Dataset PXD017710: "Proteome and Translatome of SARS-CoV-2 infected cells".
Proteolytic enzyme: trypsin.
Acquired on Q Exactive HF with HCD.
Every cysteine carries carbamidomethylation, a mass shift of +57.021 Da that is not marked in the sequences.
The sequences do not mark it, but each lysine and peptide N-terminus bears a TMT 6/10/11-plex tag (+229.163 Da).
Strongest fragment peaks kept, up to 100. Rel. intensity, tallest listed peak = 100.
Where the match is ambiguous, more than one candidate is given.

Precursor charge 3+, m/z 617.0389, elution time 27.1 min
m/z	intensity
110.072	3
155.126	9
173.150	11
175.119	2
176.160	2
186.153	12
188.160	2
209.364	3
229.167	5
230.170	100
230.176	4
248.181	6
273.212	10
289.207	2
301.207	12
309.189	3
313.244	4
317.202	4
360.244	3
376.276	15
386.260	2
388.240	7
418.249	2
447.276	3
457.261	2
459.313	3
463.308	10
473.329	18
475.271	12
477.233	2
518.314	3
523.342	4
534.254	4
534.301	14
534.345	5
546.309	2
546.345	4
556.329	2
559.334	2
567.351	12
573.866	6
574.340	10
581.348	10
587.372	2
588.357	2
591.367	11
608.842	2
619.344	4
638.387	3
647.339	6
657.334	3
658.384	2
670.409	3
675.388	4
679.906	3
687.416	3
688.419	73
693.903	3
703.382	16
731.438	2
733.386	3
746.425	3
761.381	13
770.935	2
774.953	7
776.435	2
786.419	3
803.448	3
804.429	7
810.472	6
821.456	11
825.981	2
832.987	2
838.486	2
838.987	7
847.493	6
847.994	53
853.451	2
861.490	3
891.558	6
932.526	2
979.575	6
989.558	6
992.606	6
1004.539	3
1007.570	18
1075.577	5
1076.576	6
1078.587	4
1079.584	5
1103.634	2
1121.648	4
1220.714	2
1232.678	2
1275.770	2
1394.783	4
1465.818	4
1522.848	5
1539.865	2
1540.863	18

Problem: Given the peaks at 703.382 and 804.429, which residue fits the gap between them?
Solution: That is a gap of 101.047, so it matches threonine (T) (residue mass 101.048).

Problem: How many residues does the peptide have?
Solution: Number of residues: 12.

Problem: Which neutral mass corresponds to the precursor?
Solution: Take the m/z, subtract 1.00728, multiply what remains by 3, and you get 1848.095 Da.

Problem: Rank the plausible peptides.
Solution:
1) ASSVETKPGASK (confidence 99%)

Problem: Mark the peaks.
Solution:
230.17 → intact tag
273.21 → a1
301.21 → b1
360.24 → a2
376.28 → y1
388.24 → b2
447.28 → a3
457.26 → b3-H2O
463.31 → y2
475.27 → b3
523.34 → y6^2
534.35 → y3
546.35 → a4
556.33 → b4-H2O
573.87 → y7^2
574.34 → b4
581.35 → b7^2
588.36 → internal ETK
591.37 → y4
638.39 → y8^2
658.38 → b9^2
670.41 → y5-H2O
675.39 → a5
688.42 → y5
693.90 → b10^2
703.38 → b5
731.44 → y10^2
774.95 → y11^2
776.44 → a6
786.42 → b6-H2O
804.43 → b6
1275.77 → y8

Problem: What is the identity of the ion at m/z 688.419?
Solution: The peak at m/z 688.419 belongs to y5, i.e. the last 5 residues (PGASK), charge 1+.

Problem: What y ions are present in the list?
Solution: y1, y2, y3, y4, y5, y6, y7, y8, y10 and y11.

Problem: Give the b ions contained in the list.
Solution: b1, b2, b3, b4, b5, b6, b7, b9 and b10.